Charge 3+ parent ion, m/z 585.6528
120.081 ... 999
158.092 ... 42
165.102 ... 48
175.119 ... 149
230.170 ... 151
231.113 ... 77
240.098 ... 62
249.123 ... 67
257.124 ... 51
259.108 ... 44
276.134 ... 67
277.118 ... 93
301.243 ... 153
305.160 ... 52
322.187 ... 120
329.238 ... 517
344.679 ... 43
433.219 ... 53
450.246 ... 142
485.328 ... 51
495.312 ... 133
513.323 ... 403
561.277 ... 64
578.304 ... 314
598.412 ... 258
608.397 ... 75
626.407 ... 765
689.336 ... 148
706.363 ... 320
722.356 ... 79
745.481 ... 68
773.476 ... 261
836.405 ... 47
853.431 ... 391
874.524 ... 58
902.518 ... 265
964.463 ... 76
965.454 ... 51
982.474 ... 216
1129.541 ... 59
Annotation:
y1	175.12
y2	322.19
y3	450.25
y4	578.30
y5	706.36
y6	853.43
y7	982.47
y8	1129.54
b1	329.24
b3	513.32
b4	626.41
b5	773.48
b6	902.52
y1-NH3	158.09
y2-NH3	305.16
y3-NH3	433.22
y4-NH3	561.28
y5-NH3	689.34
y6-NH3	836.41
y7-H2O	964.46
y7-NH3	965.45
b3-H2O	495.31
b4-H2O	608.40
a1	301.24
a3	485.33
a4	598.41
a5	745.48
a6	874.52
FE-CO internal	249.12
QQ internal	257.12
FE-H2O internal	259.11
FQ internal	276.13
FE internal	277.12
F immonium	120.08
cleaved tag	230.17
Rank 1: [TMT6plex]-VPSLFEFQQQFR [0.99]
Chemical formula: C80[13C]4H124N19[15N]O21
Precursor mass error: +0.6 ppm
Cleavages seen: 10 of 11
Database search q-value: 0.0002
Measured neutral mass: 1753.937 Da
Order not shown by the fragments: P2-S3

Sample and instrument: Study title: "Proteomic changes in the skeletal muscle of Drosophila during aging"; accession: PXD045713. The material is from Drosophila melanogaster. Sample details: run type: fraction series; strain: w1118; material: thorax (skeletal muscle), male; mixed conditions: age 1 week and 8 weeks; fraction: 12. The sample was digested using trypsin. The fragmentation method was HCD, and the measurements were made on Orbitrap Fusion.